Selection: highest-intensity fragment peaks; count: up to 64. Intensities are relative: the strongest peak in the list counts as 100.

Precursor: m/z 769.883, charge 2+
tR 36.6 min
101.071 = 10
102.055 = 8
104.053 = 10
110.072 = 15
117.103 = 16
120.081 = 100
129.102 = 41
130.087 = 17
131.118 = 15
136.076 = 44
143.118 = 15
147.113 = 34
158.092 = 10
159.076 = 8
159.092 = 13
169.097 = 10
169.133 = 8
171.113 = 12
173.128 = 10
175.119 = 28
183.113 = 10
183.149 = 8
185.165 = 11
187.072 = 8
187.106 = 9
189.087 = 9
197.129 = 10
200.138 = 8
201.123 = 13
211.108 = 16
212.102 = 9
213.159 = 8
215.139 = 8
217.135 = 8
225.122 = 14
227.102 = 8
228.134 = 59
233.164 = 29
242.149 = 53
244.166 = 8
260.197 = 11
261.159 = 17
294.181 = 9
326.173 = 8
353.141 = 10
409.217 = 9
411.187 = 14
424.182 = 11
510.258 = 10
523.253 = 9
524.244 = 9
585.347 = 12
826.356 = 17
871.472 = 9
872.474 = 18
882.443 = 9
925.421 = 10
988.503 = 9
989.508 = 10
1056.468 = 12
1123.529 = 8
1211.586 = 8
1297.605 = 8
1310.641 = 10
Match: IQLQMVSTDFNDK
Estimated confidence: 99%
Could also be: none close
PTMs: none
Chemical formula: C66H107N17O23S
Matched intensity: 34%
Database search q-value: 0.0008
Neutral mass: 1537.751 Da
Order not fixed by the main ion series: I1-Q2, L3-Q4, S7-D9, F10-D12
What each peak is:
101.071 = 10 (immonium Q)
102.055 = 8 (?)
104.053 = 10 (immonium M)
110.072 = 15 (?)
117.103 = 16 (?)
120.081 = 100 (immonium F)
129.102 = 41 (y1-H2O)
130.087 = 17 (y1-NH3)
131.118 = 15 (?)
136.076 = 44 (?)
143.118 = 15 (?)
147.113 = 34 (y1)
158.092 = 10 (?)
159.076 = 8 (?)
159.092 = 13 (?)
169.097 = 10 (?)
169.133 = 8 (?)
171.113 = 12 (?)
173.128 = 10 (?)
175.119 = 28 (?)
183.113 = 10 (?)
183.149 = 8 (?)
185.165 = 11 (?)
187.072 = 8 (?)
187.106 = 9 (?)
189.087 = 9 (?)
197.129 = 10 (?)
200.138 = 8 (?)
201.123 = 13 (?)
211.108 = 16 (?)
212.102 = 9 (?)
213.159 = 8 (?)
215.139 = 8 (?)
217.135 = 8 (?)
225.122 = 14 (b2-NH3)
227.102 = 8 (?)
228.134 = 59 (?)
233.164 = 29 (?)
242.149 = 53 (b2)
244.166 = 8 (?)
260.197 = 11 (?)
261.159 = 17 (?)
294.181 = 9 (?)
326.173 = 8 (?)
353.141 = 10 (?)
409.217 = 9 (?)
411.187 = 14 (?)
424.182 = 11 (?)
510.258 = 10 (?)
523.253 = 9 (y4)
524.244 = 9 (?)
585.347 = 12 (?)
826.356 = 17 (y7)
871.472 = 9 (?)
872.474 = 18 (?)
882.443 = 9 (?)
925.421 = 10 (y8)
988.503 = 9 (?)
989.508 = 10 (?)
1056.468 = 12 (y9)
1123.529 = 8 (?)
1211.586 = 8 (?)
1297.605 = 8 (y11)
1310.641 = 10 (?)

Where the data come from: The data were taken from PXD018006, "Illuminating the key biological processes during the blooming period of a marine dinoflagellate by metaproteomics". The sample derives from Prorocentrum donghaiense. The sample: material: cells (field phytoplankton); setting: coastal sea, dinoflagellate bloom area; extract: tryptic peptides, high-pH reversed-phase fraction. Enzymatic digestion was performed using trypsin. The instrument was Q Exactive HF, and the fragmentation method was HCD.